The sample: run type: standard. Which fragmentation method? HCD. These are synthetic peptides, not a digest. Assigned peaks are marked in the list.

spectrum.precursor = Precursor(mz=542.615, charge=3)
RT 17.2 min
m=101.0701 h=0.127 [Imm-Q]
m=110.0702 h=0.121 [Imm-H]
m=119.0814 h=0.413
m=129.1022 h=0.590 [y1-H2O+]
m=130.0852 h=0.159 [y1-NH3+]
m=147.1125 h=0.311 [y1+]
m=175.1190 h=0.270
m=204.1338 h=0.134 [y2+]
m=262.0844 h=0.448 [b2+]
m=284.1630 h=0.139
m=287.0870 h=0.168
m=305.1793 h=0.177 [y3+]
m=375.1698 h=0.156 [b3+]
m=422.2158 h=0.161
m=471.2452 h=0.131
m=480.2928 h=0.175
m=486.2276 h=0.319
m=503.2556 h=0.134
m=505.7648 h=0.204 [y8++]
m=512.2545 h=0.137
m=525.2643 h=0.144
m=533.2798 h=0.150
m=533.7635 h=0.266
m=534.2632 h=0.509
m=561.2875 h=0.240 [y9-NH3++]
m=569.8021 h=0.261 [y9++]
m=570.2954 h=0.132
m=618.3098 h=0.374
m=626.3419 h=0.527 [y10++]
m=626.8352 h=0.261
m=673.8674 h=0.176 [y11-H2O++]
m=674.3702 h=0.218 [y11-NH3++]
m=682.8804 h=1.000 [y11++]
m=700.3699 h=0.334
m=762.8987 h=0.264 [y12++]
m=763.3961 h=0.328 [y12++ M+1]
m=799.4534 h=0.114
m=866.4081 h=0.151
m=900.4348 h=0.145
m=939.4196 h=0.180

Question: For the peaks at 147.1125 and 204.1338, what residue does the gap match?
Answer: The gap comes to 57.0213. The residue that fits is glycine (G), residue mass 57.0215.

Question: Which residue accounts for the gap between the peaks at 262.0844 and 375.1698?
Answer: The distance between the peaks is 113.0854, which fits the residue mass of leucine or isoleucine (L/I), 113.0841.

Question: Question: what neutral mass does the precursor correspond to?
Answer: 1624.823 Da, which is the difference m/z − 1.00728 multiplied by 3.

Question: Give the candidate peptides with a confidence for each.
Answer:
1. TC(cam)LIQHQRFHTGK [99%]

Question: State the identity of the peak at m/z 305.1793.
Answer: What appears at m/z 305.1793 is y3+, namely the last 3 residues (TGK), charge 1+.

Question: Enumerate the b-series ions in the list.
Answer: b2 and b3.

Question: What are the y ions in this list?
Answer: y1, y2, y3, y8, y9, y10, y11 and y12.